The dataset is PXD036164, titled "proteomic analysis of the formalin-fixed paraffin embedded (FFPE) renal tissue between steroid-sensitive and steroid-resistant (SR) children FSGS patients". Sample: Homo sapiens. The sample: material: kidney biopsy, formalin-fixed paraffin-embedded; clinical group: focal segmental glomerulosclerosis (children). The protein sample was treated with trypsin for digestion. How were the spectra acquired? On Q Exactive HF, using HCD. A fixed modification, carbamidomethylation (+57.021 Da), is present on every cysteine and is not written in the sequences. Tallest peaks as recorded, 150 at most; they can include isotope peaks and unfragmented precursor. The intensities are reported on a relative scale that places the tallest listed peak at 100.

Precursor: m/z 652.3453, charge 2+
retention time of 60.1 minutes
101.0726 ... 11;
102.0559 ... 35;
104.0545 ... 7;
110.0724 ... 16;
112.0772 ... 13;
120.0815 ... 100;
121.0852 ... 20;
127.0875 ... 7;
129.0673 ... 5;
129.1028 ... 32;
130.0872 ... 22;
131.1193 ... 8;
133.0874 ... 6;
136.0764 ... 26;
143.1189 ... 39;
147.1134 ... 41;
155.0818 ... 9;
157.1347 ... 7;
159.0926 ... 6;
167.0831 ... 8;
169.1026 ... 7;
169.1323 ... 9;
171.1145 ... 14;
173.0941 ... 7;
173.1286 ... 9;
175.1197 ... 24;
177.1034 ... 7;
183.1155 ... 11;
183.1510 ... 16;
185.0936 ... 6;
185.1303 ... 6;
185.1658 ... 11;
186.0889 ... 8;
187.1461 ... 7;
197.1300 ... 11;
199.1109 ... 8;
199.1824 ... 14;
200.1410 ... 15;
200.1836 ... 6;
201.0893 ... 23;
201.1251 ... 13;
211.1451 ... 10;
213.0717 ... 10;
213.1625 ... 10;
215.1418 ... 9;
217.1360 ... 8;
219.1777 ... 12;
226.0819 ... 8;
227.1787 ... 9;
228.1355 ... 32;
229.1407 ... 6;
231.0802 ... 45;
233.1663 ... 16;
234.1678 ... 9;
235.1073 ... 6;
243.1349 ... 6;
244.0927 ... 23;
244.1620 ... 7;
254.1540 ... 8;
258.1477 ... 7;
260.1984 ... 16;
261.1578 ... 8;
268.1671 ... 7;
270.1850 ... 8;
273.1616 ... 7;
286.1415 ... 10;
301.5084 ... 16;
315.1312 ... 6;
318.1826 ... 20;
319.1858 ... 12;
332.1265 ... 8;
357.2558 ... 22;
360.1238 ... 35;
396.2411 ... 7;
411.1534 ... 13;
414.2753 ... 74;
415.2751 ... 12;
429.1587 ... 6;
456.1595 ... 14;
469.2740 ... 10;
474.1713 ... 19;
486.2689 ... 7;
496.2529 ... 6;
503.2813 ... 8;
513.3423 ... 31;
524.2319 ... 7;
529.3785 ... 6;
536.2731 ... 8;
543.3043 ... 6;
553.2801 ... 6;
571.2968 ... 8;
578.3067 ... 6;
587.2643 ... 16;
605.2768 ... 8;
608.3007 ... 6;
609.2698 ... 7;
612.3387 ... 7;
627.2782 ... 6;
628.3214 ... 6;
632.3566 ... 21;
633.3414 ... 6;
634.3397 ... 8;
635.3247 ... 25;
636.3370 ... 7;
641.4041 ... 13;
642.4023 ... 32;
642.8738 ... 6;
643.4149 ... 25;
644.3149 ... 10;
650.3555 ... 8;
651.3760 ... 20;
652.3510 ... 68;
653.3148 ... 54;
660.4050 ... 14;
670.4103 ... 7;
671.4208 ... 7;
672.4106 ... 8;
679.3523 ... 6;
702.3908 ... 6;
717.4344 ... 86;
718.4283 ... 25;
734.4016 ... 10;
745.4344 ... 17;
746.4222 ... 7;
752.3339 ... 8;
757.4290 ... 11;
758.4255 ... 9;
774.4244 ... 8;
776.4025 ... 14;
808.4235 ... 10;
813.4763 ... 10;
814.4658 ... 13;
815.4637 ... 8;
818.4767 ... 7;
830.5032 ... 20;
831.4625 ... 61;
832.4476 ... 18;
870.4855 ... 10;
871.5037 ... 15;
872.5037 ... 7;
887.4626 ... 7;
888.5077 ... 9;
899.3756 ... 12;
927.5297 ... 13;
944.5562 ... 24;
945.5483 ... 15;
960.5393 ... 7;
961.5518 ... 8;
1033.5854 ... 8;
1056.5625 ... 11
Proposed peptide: (fo)-MAENLGFVGPLK
Confidence in the match: fairly high
Modifications: formylation on the N-terminus
Chemical formula: C59H94N14O17S
Mass error: +9.1 ppm
Explained intensity: 34%
Bond coverage: 10 of 11
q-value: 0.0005
Protein: Succinate--CoA ligase [GDP-forming] subunit beta, mitochondrial (SUCLG2, Q96I99)
Protein positions: 207-218
Residues whose order the peaks leave open: M1-A2
Fragment ions: immonium E at 102.0559 | immonium M at 104.0545 | immonium F at 120.0815 | immonium F iso1 at 121.0852 | y1-H2O at 129.1028 | y1-NH3 at 130.0872 | y1 at 147.1134 | b2-H2O at 213.0717 | b2 at 231.0802 | y2 at 260.1984 | int(GPL) at 268.1671 | int(AEN) at 315.1312 | int(LGF) at 318.1826 | a3 at 332.1265 | y3 at 357.2558 | b3 at 360.1238 | y4 at 414.2753 | y4 iso1 at 415.2751 | b4-H2O at 456.1595 | b4 at 474.1713 | y5 at 513.3423 | y6 at 660.4050 | y7 at 717.4344 | y8-NH3 at 813.4763 | y8 at 830.5032 | y9-NH3 at 927.5297 | y9 at 944.5562 | y10-NH3 at 1056.5625